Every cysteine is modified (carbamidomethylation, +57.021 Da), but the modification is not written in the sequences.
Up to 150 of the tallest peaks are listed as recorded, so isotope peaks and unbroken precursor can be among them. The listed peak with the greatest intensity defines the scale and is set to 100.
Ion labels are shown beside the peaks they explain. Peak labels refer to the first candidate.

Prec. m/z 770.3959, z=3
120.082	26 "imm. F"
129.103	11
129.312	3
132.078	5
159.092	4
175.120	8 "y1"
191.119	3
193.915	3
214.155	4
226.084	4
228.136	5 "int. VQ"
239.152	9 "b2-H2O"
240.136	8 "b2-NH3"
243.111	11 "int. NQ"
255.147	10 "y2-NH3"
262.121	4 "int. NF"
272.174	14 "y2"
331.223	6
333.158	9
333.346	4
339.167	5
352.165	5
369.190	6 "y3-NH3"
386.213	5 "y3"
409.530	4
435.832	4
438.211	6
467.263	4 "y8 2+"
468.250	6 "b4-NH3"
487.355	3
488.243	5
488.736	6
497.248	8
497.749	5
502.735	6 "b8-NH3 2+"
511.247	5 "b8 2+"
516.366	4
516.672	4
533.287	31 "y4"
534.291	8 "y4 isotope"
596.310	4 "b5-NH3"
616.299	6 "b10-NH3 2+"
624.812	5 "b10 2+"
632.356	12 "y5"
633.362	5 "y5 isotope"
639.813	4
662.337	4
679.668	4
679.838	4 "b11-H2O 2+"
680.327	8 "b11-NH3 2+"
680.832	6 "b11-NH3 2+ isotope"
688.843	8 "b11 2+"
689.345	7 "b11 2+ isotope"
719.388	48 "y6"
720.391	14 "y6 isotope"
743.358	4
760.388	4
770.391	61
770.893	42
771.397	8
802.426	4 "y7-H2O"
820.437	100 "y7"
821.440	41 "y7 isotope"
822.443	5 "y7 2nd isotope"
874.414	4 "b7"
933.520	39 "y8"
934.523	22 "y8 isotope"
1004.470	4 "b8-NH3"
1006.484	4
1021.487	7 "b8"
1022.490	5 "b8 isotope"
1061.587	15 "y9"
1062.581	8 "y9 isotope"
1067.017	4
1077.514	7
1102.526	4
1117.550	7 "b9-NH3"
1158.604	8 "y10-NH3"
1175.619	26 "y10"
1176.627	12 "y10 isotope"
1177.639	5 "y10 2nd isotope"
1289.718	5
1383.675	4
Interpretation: QKEVQM[Oxidation]NFLNQLTSVFNPR
Confidence: 0.99
Modifications: oxidation on M6 | Calculated monoisotopic mass: 2308.1634 Da | Mass error: +1.1 ppm | Neutral mass: 2308.166 Da | Order not fixed by the main ion series: Q1-N7

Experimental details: The peptides result from digestion with trypsin. Spectra were acquired by HCD fragmentation; the instrument was Orbitrap Exploris 480.